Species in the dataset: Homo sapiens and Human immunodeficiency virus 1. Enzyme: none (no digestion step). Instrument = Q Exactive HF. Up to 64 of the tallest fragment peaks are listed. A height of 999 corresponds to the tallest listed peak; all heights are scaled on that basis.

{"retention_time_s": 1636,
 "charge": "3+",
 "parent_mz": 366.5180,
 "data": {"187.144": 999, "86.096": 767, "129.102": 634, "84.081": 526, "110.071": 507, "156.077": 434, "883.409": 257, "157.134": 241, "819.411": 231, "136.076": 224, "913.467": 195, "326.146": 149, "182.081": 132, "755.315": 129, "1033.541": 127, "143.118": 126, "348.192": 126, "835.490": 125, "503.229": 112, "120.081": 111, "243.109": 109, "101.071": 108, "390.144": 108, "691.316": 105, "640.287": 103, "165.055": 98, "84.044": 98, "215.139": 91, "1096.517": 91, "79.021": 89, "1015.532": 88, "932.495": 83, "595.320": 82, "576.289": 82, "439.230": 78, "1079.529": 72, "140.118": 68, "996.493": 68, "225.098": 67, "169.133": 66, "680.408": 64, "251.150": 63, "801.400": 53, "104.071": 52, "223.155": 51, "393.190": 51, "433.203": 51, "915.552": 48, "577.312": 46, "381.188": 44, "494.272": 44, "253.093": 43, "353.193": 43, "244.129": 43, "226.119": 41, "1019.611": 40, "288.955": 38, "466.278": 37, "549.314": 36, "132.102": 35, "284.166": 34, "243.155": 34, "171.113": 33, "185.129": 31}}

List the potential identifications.
TLKDHIM(ox)SH - very strong

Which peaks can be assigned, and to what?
{"immonium K-17": 84.08, "immonium L/I": 86.10, "immonium H": 110.07, "y1": 156.08, "a2": 187.14, "b2": 215.14, "internal HI-28": 223.16, "y2-18": 225.10, "y2": 243.11, "internal KD": 244.13, "internal HI": 251.15, "internal DH": 253.09, "y3-64": 326.15, "internal KDH": 381.19, "y3": 390.14, "y7-18^2": 433.20, "y4-64": 439.23, "internal LKDH": 494.27, "y4": 503.23, "y5-64": 576.29, "b5-18": 577.31, "b5": 595.32, "y5": 640.29, "y6-64": 691.32, "y6": 755.32, "y7-64": 819.41, "y7": 883.41, "y8-64": 932.50, "y8": 996.49}

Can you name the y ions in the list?
y1, y2, y3, y4, y5, y6, y7 and y8.